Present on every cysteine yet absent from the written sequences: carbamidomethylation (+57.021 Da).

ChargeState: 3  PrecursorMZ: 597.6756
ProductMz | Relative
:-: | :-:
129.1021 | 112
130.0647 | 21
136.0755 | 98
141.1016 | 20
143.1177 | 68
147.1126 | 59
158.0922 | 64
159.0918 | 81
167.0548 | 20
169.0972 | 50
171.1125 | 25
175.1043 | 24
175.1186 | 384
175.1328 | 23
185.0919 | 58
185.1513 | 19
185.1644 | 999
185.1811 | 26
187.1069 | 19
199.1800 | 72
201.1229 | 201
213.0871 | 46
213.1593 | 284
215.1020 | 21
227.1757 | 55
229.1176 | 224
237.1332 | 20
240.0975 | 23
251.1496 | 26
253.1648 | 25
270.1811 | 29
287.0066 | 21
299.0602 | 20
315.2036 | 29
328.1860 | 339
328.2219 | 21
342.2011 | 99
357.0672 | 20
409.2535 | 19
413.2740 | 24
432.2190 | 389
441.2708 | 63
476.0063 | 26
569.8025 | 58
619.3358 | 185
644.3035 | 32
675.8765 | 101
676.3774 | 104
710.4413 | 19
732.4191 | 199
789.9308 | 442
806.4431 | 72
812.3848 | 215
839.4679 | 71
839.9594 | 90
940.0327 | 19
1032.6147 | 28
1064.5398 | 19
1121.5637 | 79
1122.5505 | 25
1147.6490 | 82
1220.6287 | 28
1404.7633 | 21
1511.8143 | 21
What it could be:
1) IVDIIVGLRPAPDQER, near certain, 99%
PTMs: none; Chemical formula: C79H135N23O24; Mass error: -0.0 ppm; Intensity explained: 82%; Backbone bonds with an ion: 11 of 15; Source protein: Ammonium transporter (amtB, A0A9W6LRR1)
Assigned peaks:
- y1, 175.1186
- y3, 432.2190
- y5, 644.3035
- y7, 812.3848
- y10++, 569.8025
- y11++, 619.3358
- y12++, 675.8765
- y13++, 732.4191
- y14++, 789.9308
- y15++, 839.4679
- b2, 213.1593
- b3, 328.1860
- b4, 441.2708
- b7, 710.4413
- y1-NH3, 158.0922
- y9-NH3, 1064.5398
- y10-NH3, 1121.5637
- y11-NH3, 1220.6287
- a2, 185.1644
- a4, 413.2740
- int PA-CO, 141.1016
- int GL-CO, 143.1177
- int PA, 169.0972
- int GL, 171.1125
- int PD-CO, 185.0919
- int VD-CO, 187.1069
- int II-CO, 199.1800
- int DI-CO, 201.1229
- int PD, 213.0871
- int VD, 215.1020
- int II, 227.1757
- int DI, 229.1176
- int IVG, 270.1811
- int DII, 342.2011
- y12++ iso1, 676.3774

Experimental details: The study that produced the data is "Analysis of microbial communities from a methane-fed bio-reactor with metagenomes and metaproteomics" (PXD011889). Digest: trypsin. Instrument and fragmentation method: Q Exactive Plus, HCD.